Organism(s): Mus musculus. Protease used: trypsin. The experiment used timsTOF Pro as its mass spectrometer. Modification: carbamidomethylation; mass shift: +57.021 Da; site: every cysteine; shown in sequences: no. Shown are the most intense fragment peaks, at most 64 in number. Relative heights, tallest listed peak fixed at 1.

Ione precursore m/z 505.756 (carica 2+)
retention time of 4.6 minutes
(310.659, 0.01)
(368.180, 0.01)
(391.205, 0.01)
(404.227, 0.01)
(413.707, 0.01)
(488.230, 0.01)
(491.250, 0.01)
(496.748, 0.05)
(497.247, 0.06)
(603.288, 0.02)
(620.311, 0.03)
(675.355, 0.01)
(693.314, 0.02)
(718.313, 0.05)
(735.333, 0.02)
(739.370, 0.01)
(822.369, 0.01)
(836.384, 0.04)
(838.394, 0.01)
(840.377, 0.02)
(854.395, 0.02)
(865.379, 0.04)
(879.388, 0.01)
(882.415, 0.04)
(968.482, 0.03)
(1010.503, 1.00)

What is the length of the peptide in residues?
Length: 8 residues.

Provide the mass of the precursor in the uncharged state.
(m/z − 1.00728) × 2 = 1009.497 Da.

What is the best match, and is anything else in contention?
KFDSSRDR
Probability: 0.99
Not ruled out: none close

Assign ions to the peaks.
| m/z | ion |
|---|---|
| 620.31 | y5 |
| 310.66 | y5^2 |
| 735.33 | y6 |
| 368.18 | y6^2 |
| 882.42 | y7 |
| 391.21 | b3 |
| 836.38 | b7 |
| 603.29 | y5-NH3 |
| 718.31 | y6-NH3 |
| 865.38 | y7-NH3 |
| 496.75 | parent-H2O^2 |
| 497.25 | parent-NH3^2 |
| 1010.50 | parent |

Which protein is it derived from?
Peptidyl-prolyl cis-trans isomerase FKBP1A (Fkbp1a, P26883), residues 36 to 43; it is shared, with other genes numbering 1.

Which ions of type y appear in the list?
y5, y6 and y7.

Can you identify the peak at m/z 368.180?
You are looking at y6^2 at m/z 368.180, which corresponds to the last 6 residues (DSSRDR), charge 2+.

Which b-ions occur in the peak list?
b3 and b7.